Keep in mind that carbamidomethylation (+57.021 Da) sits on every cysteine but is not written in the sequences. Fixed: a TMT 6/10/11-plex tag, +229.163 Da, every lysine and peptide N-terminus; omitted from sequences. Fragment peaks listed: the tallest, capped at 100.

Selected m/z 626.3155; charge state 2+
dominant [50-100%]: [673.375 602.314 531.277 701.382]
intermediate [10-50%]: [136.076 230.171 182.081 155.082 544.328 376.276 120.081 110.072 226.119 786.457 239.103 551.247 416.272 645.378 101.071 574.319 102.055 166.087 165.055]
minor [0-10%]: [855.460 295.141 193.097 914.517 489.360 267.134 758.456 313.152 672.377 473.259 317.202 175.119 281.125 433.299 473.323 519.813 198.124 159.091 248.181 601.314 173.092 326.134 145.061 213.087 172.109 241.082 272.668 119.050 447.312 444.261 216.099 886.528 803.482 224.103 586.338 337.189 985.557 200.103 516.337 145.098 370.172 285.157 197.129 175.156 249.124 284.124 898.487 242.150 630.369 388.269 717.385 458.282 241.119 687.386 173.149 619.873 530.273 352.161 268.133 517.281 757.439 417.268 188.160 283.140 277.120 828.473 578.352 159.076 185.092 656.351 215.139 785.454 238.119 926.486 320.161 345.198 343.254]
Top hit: WDAVPGASGY
Est. probability: 99%
Calculated mass: 1250.6134 Da
Error: +2.4 ppm
Explained intensity: 42%
Cleavages seen: 7 of 9
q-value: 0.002
Organism: Homo sapiens
Order not shown by the fragments: W1-D2, P5-G6
Interpreted peaks:
602.314,b3
531.277,b2
701.382,b4
136.076,Y immonium
230.171,whole tag
182.081,y1
226.119,int PGA
239.103,y2
551.247,y6
574.319,a3
855.460,b6
313.152,int PGAS
159.091,W immonium
326.134,y3
216.099,int GAS
370.172,int PGASG
926.486,b7

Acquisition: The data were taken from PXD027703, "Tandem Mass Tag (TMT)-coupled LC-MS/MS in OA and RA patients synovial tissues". The biological source of the sample is Homo sapiens. Conditions of this sample: run type: fraction series; material: synovial tissue; mixed groups: rheumatoid arthritis pools and osteoarthritis pools; extract: high pH reversed-phase peptide fraction. For digestion, trypsin was used. Which instrument and fragmentation? Q Exactive and HCD.